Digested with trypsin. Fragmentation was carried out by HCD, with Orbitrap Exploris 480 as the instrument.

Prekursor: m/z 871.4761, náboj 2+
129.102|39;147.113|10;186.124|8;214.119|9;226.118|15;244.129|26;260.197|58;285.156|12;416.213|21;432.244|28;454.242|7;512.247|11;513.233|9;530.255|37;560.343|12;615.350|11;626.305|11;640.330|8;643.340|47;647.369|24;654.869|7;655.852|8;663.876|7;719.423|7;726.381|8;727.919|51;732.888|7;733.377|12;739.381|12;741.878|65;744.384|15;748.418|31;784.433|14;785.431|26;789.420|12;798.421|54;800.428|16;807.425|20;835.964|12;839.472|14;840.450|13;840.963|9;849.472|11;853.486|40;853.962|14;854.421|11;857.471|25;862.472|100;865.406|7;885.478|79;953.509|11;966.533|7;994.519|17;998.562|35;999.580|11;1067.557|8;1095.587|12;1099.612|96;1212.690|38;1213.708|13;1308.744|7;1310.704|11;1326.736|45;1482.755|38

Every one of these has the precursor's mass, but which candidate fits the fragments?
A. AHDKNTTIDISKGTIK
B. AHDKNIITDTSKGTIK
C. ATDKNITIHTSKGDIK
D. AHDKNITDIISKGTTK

Chosen: C (ATDKNITIHTSKGDIK).

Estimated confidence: 0.99
Peak assignments:
- y1-18, 129.102
- y1, 147.113
- internal-KG, 186.124
- internal-DK, 244.129
- y2, 260.197
- b4, 416.213
- y4, 432.244
- internal-HTSK, 454.242
- b5-18, 512.247
- b5-17, 513.233
- b5, 530.255
- y5, 560.343
- b6, 643.340
- y6, 647.369
- y12-18^2, 654.869
- b12^2, 655.852
- y12^2, 663.876
- b7-18, 726.381
- y13^2, 727.919
- b14^2, 741.878
- b7, 744.384
- y7, 748.418
- y14^2, 785.431
- b15-18^2, 789.420
- b15^2, 798.421
- y15^2, 835.964
- b8-17, 840.450
- b8, 857.471
- parent-18^2, 862.472
- y8, 885.478
- a9, 966.533
- b9, 994.519
- y9, 998.562
- b10, 1095.587
- y10, 1099.612
- y11, 1212.690
- b12, 1310.704
- y12, 1326.736
- b14, 1482.755